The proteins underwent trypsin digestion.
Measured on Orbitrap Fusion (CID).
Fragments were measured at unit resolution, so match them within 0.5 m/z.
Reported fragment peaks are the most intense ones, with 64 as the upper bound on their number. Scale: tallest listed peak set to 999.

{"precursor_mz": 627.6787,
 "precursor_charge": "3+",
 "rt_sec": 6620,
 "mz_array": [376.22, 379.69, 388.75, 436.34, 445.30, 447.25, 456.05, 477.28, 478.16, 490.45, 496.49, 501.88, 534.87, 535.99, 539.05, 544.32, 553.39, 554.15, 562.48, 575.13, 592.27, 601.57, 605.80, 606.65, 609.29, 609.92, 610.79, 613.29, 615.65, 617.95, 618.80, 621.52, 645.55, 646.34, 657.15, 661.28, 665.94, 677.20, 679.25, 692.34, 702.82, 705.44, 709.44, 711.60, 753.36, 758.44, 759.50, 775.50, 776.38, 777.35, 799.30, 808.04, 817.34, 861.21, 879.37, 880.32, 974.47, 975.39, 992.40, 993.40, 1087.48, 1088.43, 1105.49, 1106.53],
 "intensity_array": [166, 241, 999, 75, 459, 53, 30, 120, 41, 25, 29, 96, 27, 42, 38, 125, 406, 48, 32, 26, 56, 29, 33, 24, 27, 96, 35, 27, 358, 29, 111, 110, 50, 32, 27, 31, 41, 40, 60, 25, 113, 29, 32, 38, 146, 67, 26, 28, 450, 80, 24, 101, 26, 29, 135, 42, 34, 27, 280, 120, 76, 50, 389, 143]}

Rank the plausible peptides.
TFNTSTGGLLLPSDTK[+229.1629] - 99%

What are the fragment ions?
388.75 [y5++], 445.30 [y6++], 776.38 [y5], 553.39 [b11++], 1105.49 [b11], 615.65 [y10++], 992.40 [b10], 376.22 [y1], 753.36 [b15++], 1106.53 [b11 M+1], 879.37 [b9], 544.32 [b11-H2O++], 477.28 [y2], 993.40 [b10 M+1], 702.82 [b14++], 808.04 [y14-H2O++], 501.88 [y7++], 777.35 [y5 M+1], 679.25 [y4], 592.27 [y3], 880.32 [b9 M+1], 478.16 [y2 M+1], 665.94 [y11++], 974.47 [b10-H2O], 661.28 [y4-H2O]

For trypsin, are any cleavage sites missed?
None were missed.

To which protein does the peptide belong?
X-ray repair cross-complementing protein 6 (XRCC6, P12956), residues 302 to 317.